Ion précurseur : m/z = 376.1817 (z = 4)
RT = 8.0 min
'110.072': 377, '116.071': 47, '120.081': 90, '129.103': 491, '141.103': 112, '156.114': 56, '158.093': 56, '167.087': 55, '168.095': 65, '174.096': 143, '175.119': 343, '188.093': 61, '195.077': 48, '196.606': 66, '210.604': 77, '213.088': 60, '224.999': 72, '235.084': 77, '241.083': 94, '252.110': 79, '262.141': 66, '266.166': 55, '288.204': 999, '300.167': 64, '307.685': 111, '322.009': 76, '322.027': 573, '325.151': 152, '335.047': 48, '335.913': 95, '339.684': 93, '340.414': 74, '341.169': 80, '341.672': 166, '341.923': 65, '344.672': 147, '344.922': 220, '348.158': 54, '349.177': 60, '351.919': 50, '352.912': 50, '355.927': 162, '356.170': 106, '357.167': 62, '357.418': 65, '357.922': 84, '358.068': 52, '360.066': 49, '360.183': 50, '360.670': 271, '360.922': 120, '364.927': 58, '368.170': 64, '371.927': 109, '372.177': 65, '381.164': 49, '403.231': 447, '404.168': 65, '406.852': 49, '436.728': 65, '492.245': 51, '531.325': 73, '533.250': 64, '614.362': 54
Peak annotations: {"175.119": "y1 +R", "288.204": "y2 +L", "403.231": "y3 +D", "531.325": "y4 +K", "266.166": "y4²⁺", "339.684": "y5²⁺ +M(ox)", "533.250": "y8²⁺ +EEE", "348.158": "b5²⁺", "158.093": "y1-NH3", "614.362": "y5-CH4SO", "307.685": "y5-CH4SO²⁺", "210.604": "b3-NH3²⁺", "404.168": "b6-NH3²⁺", "360.183": "precursor-CH4SO⁴⁺", "371.927": "precursor-NH3⁴⁺", "110.072": "immonium H", "372.177": "precursor-NH3⁴⁺ iso1"}
Top candidate: KNH(cam)EEEM(ox)KDLR (55%); else K(cam)NHEEEM(ox)KDLR (10%); else other (35%)
The peaks do not settle the modification site.
Precursor neutral mass: 1500.698 Da

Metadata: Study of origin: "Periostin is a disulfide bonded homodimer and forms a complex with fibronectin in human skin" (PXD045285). Sample source (organism): Homo sapiens. The sample: material: skin; fraction: lower gel band. Peptides were produced with trypsin as the protease. Setup: Orbitrap Eclipse, HCD.